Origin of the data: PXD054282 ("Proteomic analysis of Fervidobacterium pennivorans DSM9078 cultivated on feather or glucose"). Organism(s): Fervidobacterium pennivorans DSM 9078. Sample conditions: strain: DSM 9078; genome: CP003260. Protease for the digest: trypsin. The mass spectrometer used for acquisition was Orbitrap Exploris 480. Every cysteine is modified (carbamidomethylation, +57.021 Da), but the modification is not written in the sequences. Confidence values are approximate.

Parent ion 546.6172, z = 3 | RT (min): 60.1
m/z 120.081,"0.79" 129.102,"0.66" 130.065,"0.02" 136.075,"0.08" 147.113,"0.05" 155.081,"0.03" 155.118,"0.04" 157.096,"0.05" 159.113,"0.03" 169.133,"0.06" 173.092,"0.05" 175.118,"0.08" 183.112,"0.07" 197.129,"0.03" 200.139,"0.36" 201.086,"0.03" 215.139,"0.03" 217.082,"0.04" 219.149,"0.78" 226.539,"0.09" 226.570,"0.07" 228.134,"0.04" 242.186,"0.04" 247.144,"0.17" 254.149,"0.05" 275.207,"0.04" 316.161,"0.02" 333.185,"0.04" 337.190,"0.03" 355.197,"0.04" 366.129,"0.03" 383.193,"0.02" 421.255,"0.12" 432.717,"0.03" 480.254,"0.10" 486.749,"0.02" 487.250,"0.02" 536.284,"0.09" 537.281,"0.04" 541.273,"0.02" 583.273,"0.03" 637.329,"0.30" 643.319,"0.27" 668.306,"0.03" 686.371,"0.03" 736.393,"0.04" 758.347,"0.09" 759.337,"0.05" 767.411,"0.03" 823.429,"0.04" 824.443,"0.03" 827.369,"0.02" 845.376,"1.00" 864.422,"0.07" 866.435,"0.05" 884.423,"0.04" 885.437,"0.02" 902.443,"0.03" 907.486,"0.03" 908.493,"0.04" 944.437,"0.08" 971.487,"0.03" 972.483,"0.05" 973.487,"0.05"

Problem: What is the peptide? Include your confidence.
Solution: {"IKISEDESVTDFVR": "99%"}

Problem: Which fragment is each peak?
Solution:
- immonium F, 120.081
- b3-H2O^2+, 169.133
- y1, 175.118
- b2, 242.186
- y3, 421.255
- y4, 536.284
- y5, 637.329
- b6, 686.371
- y6, 736.393
- y7, 823.429
- b8, 902.443

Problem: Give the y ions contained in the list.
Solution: y1, y3, y4, y5, y6 and y7.

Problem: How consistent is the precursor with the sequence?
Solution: Taking 546.6175 as the calculated m/z, the error equals -0.6 ppm.

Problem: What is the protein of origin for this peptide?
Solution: CRISPR-associated protein, Csx2 family (Ferpe_1541, H9UDL5), residues 79 to 92.

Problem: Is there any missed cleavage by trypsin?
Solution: Count: 1. Location: after K2.